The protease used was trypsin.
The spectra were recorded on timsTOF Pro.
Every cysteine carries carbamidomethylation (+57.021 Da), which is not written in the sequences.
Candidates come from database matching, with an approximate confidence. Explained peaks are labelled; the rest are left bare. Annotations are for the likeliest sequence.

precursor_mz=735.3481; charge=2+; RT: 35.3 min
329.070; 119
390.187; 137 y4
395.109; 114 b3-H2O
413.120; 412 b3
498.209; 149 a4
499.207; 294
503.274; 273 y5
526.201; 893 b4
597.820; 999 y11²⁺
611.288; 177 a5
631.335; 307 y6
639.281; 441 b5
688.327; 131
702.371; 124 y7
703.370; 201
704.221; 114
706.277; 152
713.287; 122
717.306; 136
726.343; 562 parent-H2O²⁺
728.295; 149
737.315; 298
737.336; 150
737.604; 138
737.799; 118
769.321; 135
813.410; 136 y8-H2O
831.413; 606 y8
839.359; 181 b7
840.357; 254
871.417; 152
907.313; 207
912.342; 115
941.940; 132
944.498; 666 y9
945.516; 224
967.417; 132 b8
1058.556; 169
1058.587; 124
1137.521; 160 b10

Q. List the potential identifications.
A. CDHLIEAQLGGEK
Confidence: 99%

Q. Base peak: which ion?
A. What appears at m/z 597.820 is y11²⁺, namely the last 11 residues (HLIEAQLGGEK), charge 2+.

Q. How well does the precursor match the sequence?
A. Expected m/z 735.3563; deviation -11.1 ppm.

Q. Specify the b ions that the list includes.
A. b3, b4, b5, b7, b8 and b10.

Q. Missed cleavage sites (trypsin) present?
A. Count: 0.